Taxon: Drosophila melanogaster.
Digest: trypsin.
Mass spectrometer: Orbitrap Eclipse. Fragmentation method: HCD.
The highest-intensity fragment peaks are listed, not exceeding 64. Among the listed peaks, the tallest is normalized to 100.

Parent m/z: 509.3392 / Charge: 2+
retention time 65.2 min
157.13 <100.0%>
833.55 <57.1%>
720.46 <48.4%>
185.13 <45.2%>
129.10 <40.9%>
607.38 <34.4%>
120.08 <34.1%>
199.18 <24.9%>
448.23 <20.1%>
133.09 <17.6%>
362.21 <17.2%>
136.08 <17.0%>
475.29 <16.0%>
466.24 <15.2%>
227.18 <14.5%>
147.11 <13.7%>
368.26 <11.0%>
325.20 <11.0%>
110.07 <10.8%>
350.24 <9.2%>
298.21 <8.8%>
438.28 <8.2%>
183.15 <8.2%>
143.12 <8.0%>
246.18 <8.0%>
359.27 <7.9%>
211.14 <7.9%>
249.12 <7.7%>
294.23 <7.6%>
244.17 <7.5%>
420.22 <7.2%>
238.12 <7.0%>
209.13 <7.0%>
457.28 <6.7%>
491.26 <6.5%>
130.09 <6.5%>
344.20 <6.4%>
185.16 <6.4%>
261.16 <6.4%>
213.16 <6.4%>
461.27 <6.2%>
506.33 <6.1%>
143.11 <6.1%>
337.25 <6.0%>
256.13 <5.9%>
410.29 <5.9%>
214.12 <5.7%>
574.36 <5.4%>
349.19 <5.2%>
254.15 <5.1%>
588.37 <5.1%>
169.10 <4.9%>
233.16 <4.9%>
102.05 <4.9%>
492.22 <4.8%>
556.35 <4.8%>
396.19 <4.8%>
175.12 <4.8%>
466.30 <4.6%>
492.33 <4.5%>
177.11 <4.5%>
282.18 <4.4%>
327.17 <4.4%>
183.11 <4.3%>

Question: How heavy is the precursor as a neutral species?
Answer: That works out to 1016.664 Da: (m/z − 1.00728) × 2.

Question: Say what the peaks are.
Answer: 120.08 [imm F], 129.10 [y1-H2O], 130.09 [y1-NH3], 147.11 [y1], 157.13 [a2], 185.13 [b2], 185.16 [int LV-CO], 199.18 [int II-CO], 213.16 [int LV], 227.18 [int II], 233.16 [int FL-CO], 246.18 [y2], 249.12 [int TF], 261.16 [int FL], 298.21 [b3], 344.20 [int LTF-H2O], 359.27 [y3], 362.21 [int LTF], 461.27 [int TFLV], 475.29 [int ILTF], 506.33 [y4], 607.38 [y5], 720.46 [y6], 833.55 [y7]

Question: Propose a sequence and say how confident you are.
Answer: AIILTFLVK
Reliability: 0.99

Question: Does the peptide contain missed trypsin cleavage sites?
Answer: No missed sites.